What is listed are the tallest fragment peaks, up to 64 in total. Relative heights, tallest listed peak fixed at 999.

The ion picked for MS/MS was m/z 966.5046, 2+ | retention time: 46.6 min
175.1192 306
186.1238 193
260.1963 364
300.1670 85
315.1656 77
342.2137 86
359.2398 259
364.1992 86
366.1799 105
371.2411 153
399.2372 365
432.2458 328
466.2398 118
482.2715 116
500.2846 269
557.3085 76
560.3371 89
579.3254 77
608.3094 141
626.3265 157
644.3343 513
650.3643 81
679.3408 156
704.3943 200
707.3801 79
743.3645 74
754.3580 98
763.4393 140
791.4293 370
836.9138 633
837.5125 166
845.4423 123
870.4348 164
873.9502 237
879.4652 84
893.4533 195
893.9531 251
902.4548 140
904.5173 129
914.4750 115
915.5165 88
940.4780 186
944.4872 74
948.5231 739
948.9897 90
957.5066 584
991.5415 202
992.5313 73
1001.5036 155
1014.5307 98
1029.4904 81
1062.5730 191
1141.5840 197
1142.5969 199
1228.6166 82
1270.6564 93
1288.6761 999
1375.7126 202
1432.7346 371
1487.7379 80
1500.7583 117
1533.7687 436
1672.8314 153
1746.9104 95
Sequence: GKGGVTGSPEASISGSKGDLK
Confidence in the match: secure
Next best: none in contention
Precursor mass error: -0.7 ppm
Explained intensity: 71%
Backbone bonds with an ion: 16 of 20
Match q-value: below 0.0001
Order not shown by the fragments: G1-K2, P9-E10, G15-S16, G18-D19
Annotated peaks:
b(2) 186.1238
y(2) 260.1963
b(4) 300.1670
int. GGVT 315.1656
int. KGGV 342.2137
a(5) 371.2411
b(5) 399.2372
y(4) 432.2458
b(6)-H2O 482.2715
b(6) 500.2846
b(7) 557.3085
y(5) 560.3371
b(8)-H2O 626.3265
b(8) 644.3343
y(14)-H2O 2+ 679.3408
y(7) 704.3943
y(8) 791.4293
b(19) 2+ 836.9138
y(18) 2+ 845.4423
b(10) 870.4348
y(19) 2+ 873.9502
b(20) 2+ 893.4533
b(20) 2+ isotope 893.9531
y(9) 904.5173
precursor-H2O 2+ 957.5066
y(10) 991.5415
y(11) 1062.5730
b(13) 1141.5840
b(13) isotope 1142.5969
b(14) 1228.6166
y(13)-H2O 1270.6564
y(13) 1288.6761
y(14) 1375.7126
y(15) 1432.7346
b(17) 1500.7583
y(16) 1533.7687
b(19) 1672.8314
y(19) 1746.9104

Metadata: Organisms in this study: Homo sapiens and Mus musculus. The protein sample was treated with trypsin for digestion. Measurements were performed with Q Exactive as the instrument.